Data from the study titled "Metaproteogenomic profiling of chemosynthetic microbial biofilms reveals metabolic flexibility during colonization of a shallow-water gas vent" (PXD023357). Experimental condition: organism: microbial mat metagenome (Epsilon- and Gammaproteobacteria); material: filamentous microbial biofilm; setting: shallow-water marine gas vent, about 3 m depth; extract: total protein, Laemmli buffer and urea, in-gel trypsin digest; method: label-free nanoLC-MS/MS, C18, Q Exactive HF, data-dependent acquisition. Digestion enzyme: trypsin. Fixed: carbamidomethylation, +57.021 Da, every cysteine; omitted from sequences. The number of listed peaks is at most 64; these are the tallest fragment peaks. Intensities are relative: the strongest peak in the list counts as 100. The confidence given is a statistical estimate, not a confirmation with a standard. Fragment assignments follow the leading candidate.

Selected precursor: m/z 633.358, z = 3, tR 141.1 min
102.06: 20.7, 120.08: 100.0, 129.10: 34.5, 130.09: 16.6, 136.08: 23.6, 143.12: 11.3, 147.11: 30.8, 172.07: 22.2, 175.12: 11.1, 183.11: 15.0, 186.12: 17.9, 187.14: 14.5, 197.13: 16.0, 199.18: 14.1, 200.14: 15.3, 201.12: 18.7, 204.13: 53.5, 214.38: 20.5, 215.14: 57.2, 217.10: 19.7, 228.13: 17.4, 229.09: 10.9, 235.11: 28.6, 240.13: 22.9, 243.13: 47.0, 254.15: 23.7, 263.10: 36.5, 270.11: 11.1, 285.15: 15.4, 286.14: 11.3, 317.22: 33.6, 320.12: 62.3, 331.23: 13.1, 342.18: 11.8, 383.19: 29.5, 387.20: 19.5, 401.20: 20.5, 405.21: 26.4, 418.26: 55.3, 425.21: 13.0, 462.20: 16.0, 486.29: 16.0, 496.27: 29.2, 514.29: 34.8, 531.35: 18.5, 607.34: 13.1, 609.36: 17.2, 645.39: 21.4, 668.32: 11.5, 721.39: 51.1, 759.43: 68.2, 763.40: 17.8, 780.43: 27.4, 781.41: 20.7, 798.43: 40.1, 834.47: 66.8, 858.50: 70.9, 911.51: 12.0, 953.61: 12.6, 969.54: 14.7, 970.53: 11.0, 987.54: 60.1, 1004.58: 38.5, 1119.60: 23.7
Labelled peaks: none
Peptide call: no confident match
Measured neutral mass: 1897.052 Da